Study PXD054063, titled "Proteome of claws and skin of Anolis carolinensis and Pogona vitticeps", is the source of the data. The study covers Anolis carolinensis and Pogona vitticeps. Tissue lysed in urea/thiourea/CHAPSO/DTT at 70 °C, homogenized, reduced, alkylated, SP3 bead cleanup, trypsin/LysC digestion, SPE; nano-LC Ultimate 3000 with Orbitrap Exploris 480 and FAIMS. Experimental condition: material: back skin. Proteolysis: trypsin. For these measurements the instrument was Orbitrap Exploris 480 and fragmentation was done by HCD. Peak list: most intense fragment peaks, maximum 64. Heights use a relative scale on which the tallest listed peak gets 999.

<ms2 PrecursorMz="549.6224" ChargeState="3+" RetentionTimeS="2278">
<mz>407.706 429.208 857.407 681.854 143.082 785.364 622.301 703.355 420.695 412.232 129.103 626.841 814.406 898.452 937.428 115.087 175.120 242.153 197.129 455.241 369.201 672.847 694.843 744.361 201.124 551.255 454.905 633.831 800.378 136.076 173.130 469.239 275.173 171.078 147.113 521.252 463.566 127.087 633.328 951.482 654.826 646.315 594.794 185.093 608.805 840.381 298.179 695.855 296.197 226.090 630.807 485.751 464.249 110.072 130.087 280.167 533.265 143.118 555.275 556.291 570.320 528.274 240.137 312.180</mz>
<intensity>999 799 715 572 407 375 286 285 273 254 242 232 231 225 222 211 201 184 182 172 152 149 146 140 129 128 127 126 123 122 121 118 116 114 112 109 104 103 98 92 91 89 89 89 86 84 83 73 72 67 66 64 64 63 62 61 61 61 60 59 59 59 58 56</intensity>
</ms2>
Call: none found